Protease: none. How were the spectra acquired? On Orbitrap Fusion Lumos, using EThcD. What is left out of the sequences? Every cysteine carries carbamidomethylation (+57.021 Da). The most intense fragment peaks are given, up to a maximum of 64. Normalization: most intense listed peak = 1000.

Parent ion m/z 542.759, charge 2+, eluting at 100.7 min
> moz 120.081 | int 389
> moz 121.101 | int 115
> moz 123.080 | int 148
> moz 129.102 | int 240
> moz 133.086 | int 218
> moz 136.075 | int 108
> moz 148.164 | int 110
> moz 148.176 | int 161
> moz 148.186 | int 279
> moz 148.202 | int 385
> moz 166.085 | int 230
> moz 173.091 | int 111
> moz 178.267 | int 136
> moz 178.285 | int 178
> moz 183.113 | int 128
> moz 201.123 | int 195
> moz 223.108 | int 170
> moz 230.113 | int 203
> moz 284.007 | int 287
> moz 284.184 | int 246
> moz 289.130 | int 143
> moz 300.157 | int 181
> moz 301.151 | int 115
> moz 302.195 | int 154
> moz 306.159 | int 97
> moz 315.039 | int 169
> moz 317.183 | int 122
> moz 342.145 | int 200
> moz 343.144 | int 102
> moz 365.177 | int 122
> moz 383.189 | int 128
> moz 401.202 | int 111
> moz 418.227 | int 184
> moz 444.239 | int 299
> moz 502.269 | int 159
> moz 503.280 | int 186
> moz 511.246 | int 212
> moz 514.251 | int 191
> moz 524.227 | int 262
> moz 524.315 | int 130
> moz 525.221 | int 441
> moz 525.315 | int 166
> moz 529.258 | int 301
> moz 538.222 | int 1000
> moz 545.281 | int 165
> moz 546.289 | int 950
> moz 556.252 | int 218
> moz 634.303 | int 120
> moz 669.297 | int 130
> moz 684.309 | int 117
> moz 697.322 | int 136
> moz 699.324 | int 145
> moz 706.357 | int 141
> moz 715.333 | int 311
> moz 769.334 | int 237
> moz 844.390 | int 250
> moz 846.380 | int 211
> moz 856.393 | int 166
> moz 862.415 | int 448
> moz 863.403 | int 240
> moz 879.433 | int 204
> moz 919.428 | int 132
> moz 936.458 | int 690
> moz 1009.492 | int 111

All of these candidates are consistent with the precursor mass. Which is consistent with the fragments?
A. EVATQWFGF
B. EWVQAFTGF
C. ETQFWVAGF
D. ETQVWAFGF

Candidate A: EVATQWFGF. Tally of matched b, y, c and z ions: 17 for A, 6 for B, 6 for C and 7 for D.

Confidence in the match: 0.99
Labelled peaks:
120.08 imm(F)
166.09 y_1
173.09 internal AT
201.12 a_2
223.11 y_2
230.11 internal TQ
300.16 b_3
301.15 internal ATQ
317.18 c_3
383.19 b_4-H2O
401.20 b_4
418.23 c_4
511.25 b_5-H2O
529.26 b_5
545.28 c_5-H
546.29 c_5
556.25 y_4
669.30 z_5+H
684.31 y_5
697.32 b_6-H2O
715.33 b_6
769.33 z_6
844.39 b_7-H2O
856.39 y_7
862.42 b_7
879.43 c_7
919.43 b_8
936.46 c_8